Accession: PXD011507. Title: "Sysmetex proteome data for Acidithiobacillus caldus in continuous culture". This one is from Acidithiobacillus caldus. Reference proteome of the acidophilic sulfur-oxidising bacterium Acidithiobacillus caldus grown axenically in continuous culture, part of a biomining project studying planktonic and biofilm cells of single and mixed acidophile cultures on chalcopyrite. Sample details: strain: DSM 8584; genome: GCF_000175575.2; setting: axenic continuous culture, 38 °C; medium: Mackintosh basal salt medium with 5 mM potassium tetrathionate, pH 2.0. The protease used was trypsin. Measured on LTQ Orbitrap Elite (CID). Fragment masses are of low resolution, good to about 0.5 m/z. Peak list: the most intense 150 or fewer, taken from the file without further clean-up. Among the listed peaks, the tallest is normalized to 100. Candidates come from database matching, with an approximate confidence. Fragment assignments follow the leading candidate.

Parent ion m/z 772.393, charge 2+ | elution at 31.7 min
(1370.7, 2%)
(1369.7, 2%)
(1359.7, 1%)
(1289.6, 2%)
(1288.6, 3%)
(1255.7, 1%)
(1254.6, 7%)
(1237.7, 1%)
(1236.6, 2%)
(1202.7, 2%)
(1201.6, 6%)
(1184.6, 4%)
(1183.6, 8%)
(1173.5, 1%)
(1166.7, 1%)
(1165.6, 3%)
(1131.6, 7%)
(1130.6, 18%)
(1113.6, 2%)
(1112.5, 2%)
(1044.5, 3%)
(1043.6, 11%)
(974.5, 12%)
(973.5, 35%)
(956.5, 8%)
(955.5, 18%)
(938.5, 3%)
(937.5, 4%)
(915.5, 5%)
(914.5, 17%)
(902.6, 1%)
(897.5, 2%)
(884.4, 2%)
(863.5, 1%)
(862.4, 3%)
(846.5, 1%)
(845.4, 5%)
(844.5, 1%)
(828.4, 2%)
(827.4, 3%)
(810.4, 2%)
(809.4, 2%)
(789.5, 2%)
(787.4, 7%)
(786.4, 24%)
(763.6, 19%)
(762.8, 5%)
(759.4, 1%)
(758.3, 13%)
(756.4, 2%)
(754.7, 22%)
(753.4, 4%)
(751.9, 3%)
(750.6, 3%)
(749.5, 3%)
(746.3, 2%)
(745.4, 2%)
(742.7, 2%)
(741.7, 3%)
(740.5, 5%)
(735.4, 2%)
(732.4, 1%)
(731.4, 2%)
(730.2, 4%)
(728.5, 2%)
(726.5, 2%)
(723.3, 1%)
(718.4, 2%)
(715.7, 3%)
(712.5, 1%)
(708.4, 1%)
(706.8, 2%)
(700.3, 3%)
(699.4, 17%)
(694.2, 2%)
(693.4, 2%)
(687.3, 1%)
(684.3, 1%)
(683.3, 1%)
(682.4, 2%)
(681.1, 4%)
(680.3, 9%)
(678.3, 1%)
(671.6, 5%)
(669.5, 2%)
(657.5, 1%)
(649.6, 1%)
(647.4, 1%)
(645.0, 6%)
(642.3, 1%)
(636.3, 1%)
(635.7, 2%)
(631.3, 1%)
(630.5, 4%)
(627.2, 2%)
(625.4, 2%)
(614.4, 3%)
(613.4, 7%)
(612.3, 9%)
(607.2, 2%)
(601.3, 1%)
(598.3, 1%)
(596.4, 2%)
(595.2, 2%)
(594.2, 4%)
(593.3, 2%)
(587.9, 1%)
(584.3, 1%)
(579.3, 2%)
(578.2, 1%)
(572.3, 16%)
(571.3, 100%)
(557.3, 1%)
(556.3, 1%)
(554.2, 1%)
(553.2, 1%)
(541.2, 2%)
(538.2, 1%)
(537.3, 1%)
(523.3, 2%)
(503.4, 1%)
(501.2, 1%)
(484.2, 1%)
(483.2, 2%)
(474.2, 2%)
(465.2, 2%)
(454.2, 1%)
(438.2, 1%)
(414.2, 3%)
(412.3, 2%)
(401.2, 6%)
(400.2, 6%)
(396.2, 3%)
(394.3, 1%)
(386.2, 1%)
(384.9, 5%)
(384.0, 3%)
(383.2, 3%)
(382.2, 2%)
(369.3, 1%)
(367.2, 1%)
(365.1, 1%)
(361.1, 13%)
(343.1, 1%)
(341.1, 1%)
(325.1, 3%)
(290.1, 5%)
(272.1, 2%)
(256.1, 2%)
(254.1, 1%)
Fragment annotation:
m/z 571.3: y5
m/z 973.5: b10
m/z 786.4: y7
m/z 763.6: precursor-H2O++
m/z 955.5: b10-H2O
m/z 1130.6: y10
m/z 914.5: y8
m/z 699.4: y6
m/z 572.3: y5 13C
m/z 758.3: b8
m/z 361.1: y3
m/z 974.5: b10 13C
m/z 1043.6: y9
m/z 680.3: y13++
m/z 612.3: b7-H2O
m/z 1254.6: b13
m/z 1131.6: y10 13C
m/z 787.4: y7 13C
m/z 1201.6: y11
m/z 290.1: y2
m/z 915.5: y8 13C
m/z 740.5: b8-H2O
m/z 845.4: b9
m/z 414.2: b5
m/z 1044.5: y9 13C
m/z 827.4: b9-H2O
m/z 1288.6: y12
m/z 396.2: b5-H2O
m/z 1165.6: b12-H2O
m/z 700.3: y6 13C
m/z 1369.7: b14
m/z 483.2: b6-H2O
m/z 1370.7: b14 13C
m/z 1113.6: y10-NH3
m/z 1112.5: y10-H2O
m/z 1202.7: y11 13C
m/z 1289.6: y12 13C
m/z 1166.7: b12-H2O 13C
m/z 759.4: b8 13C
m/z 846.5: b9 13C
m/z 1255.7: b13 13C
Match: LAASASEQSQPIADR (firm)
Mods: none | Formula: C63H106N20O25 | Monoisotopic mass: 1542.7638 Da | Bonds covered: 12 of 14 | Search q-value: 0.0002 | Stretches of unproven order: L1-A2, P11-I12